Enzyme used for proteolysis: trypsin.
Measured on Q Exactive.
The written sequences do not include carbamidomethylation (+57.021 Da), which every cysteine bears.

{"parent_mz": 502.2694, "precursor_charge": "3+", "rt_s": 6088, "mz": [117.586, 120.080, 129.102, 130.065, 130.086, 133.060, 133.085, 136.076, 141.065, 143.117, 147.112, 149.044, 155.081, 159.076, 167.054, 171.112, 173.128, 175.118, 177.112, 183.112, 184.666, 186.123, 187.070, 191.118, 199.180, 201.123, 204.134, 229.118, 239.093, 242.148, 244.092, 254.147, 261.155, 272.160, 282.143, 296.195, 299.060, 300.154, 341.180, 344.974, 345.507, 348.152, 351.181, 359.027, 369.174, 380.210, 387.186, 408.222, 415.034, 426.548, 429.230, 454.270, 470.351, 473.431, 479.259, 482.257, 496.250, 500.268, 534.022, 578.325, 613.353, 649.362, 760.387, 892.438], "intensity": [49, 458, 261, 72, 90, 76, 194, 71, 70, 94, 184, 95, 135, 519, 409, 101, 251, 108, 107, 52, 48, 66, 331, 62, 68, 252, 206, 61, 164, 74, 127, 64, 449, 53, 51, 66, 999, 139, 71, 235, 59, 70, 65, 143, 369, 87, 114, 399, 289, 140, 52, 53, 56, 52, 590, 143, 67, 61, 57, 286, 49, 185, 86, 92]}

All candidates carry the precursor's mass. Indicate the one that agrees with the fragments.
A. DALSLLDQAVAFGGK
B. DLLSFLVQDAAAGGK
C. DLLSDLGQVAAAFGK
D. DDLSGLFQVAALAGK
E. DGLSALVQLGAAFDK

A, namely DALSLLDQAVAFGGK.

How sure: almost certain
Matched peaks:
- y1, 147.112
- y2, 204.134
- y3, 261.155
- y4, 408.222
- y5, 479.259
- y6, 578.325
- y7, 649.362
- y9, 892.438
- b2, 187.070
- b3, 300.154
- b4, 387.186
- b5, 500.268
- b6, 613.353
- y1-H2O, 129.102
- y1-NH3, 130.086
- y2-H2O, 186.123
- y8-NH3, 760.387
- b3-H2O, 282.143
- b4-H2O, 369.174
- b5-H2O, 482.257
- a2, 159.076
- a3, 272.160
- int AV-CO, 143.117
- int AV, 171.112
- int LS-CO, 173.128
- int LS-H2O, 183.112
- int LS, 201.123
- int LD, 229.118
- int AVA, 242.148
- int DQ, 244.092
- int SLLD, 429.230
- immonium F, 120.080